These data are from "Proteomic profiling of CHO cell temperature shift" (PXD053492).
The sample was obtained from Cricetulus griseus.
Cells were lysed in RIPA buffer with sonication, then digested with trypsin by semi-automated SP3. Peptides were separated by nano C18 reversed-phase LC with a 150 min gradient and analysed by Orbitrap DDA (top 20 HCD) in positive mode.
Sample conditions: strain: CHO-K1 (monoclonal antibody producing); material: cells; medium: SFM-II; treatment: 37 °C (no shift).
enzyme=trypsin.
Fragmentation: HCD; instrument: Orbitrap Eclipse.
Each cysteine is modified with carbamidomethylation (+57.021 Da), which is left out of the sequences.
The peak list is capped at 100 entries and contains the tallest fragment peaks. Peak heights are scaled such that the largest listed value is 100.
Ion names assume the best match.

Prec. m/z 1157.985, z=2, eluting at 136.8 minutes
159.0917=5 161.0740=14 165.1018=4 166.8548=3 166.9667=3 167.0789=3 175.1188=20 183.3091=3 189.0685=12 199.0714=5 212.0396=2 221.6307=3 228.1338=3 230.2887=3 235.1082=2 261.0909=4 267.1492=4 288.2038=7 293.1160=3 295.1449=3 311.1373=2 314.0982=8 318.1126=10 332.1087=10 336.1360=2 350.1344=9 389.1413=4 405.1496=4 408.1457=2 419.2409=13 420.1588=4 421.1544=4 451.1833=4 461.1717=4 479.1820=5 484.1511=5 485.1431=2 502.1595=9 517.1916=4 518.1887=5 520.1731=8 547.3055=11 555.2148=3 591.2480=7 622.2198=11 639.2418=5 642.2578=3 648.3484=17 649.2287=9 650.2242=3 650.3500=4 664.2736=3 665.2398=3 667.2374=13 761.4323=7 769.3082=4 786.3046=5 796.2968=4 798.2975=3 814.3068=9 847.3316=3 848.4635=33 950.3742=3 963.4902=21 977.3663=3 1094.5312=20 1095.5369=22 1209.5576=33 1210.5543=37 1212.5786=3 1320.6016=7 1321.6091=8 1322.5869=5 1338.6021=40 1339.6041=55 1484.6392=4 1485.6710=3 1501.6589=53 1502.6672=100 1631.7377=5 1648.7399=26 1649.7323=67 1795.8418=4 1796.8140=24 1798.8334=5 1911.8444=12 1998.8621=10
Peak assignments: 175.1188 y1, 288.2038 y2, 419.2409 y3, 547.3055 y4, 648.3484 y5, 761.4323 y6, 848.4635 y7, 963.4902 y8, 1094.5312 y9, 1209.5576 y10, 1338.6021 y11, 1501.6589 y12, 1648.7399 y13, 189.0685 b2, 318.1126 b3, 520.1731 b5, 667.2374 b6, 814.3068 b7, 977.3663 b8, 1320.6016 y11-H2O, 1484.6392 y12-NH3, 502.1595 b5-H2O, 649.2287 b6-H2O, 796.2968 b7-H2O, 161.0740 a2, 639.2418 a6, 261.0909 ME internal, 267.1492 FF-CO internal, 295.1449 FF internal, 311.1373 FY internal, 314.0982 ESD-H2O internal, 332.1087 ESD internal, 350.1344 SDF internal, 1095.5369 y9 isotope, 1210.5543 y10 isotope, 1321.6091 y11-H2O isotope, 1339.6041 y11 isotope
Candidate: GMESDFFYEDMDSLTQMLR (99%)
Mods: none | Calculated mass: 2313.9592 Da | Explained intensity: 60% | Stretches of unproven order: G1-M2, S4-D5